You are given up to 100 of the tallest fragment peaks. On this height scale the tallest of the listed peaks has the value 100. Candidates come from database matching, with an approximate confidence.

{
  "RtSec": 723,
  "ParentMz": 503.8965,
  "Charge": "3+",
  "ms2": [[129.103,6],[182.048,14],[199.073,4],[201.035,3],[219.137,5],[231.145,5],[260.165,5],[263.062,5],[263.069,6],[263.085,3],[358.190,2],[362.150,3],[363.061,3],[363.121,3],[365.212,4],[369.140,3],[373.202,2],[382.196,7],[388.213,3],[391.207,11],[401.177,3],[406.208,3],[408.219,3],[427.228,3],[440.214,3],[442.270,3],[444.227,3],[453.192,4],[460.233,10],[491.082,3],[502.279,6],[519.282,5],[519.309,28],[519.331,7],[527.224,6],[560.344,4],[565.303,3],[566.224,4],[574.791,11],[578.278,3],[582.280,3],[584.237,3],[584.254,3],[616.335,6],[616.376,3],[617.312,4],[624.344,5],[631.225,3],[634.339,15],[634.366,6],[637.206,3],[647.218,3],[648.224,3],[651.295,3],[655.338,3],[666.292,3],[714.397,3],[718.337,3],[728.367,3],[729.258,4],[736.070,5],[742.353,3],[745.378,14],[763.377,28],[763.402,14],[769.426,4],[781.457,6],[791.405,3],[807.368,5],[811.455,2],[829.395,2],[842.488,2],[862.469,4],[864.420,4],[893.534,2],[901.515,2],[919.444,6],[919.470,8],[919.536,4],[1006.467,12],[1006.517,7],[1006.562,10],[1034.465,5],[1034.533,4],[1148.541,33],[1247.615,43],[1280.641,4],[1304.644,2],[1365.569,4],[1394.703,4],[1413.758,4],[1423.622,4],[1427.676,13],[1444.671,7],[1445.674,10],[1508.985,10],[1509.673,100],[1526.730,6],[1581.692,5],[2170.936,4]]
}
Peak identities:
y1-H2O: 129.103
b2-CH4SO: 199.073
y4++: 260.165
b2: 263.069
b3: 362.150
int(LRC): 373.202
y6++: 382.196
y3-H2O: 388.213
y3: 406.208
y8++: 460.233
y4-NH3: 502.279
y4: 519.309
y10++: 574.791
b6-CH4SO: 584.237
y5-H2O: 616.335
y5-NH3: 617.312
b6-NH3: 631.225
y5: 634.339
b6: 648.224
y6-H2O: 745.378
y6: 763.377
y7: 862.469
y8: 919.470
y9: 1034.465
y10: 1148.541
y11: 1247.615
prec: 1509.673
Top hit: DM[Oxidation]VNDGVEDLRCK
ID confidence: almost certain
PTMs: oxidation on M2; Intensity explained: 51%; Cleavages seen: 9 of 12; Order taken from the database: D1-M2, R11-K13

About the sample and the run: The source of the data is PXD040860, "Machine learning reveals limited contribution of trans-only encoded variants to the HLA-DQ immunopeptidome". The sample is from Homo sapiens. The sample: run type: fraction series; strain: IHW09063; material: HLA-homozygous B lymphoblastoid cells; medium: RPMI with 15% fetal bovine serum and sodium pyruvate; extract: HLA-DQ-bound peptides (SPVL3 antibody affinity eluate); fraction: RP-HPLC fraction 19. Sample preparation did not include digestion with a protease. Mass spectrometer used: TripleTOF 5600.